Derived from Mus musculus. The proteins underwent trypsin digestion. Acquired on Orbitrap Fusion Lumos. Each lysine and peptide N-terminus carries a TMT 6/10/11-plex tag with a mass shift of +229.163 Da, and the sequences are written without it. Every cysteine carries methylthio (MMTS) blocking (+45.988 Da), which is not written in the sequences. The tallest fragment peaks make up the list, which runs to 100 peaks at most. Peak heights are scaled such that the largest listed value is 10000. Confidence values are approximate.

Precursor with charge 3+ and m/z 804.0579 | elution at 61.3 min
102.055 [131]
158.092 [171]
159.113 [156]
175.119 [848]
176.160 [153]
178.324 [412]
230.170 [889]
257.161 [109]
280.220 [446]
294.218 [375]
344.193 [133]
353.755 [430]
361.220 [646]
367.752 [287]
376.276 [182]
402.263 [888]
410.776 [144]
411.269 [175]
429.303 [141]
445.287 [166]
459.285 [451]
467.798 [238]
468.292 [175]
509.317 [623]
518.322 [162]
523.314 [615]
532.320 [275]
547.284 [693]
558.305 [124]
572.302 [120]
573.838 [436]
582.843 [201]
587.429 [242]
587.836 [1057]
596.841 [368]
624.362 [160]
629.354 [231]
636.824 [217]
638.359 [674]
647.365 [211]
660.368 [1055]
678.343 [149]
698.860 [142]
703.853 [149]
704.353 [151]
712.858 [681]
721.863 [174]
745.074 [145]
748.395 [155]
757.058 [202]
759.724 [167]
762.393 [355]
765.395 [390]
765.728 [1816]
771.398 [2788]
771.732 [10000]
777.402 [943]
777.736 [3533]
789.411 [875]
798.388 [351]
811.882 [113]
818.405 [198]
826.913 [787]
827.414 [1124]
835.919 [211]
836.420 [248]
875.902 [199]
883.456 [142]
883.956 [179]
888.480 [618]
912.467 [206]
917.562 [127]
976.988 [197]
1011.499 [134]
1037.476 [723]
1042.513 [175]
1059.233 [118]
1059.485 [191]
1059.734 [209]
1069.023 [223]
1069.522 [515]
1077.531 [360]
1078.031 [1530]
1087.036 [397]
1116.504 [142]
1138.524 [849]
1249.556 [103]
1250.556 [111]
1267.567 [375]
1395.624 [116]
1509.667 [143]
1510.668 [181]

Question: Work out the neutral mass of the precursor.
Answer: 2409.152 Da, from (m/z − 1.00728) × 3.

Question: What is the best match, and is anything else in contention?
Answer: KFS[Phospho]NQETCVEIGESVR, probability 0.99

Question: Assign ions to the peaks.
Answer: {"y1": 175.119, "y3": 361.220, "y5": 547.284, "y6": 660.368, "y7": 789.411, "y8": 888.480, "y9": 1037.476, "y10": 1138.524, "y11": 1267.567, "y12": 1395.624, "y13": 1509.667, "b1": 587.429, "b1^2+": 294.218, "b2^2+": 367.752, "b5^2+": 572.302, "b6^2+": 636.824, "b10^2+": 875.902, "y1-NH3": 158.092, "y2-NH3": 257.161, "y3-NH3": 344.193, "y11-H2O": 1249.556, "b3-H3PO4^2+": 402.263, "b4-H3PO4": 917.562, "b4-H3PO4^2+": 459.285, "b5-H3PO4^2+": 523.314, "b6-H3PO4^2+": 587.836, "b7-H3PO4^2+": 638.359, "b7-H2O^2+": 678.343, "b8-H3PO4^2+": 712.858, "b9-H3PO4^2+": 762.393, "b10-H3PO4^2+": 826.913, "b11-H3PO4^2+": 883.456, "prec-H3PO4^3+": 771.398, "prec-NH3^3+": 798.388, "imm(E)": 102.055, "tag ion": 230.170, "b10-H3PO4^2+ M+1": 827.414, "b11-H3PO4^2+ M+1": 883.956, "y11-H2O M+1": 1250.556, "y13 M+1": 1510.668}

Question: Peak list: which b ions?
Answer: b1, b2, b5, b6 and b10.

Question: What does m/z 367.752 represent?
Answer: m/z: 367.752 | Ion: b2^2+ | Description: the first 2 residues (KF), charge 2+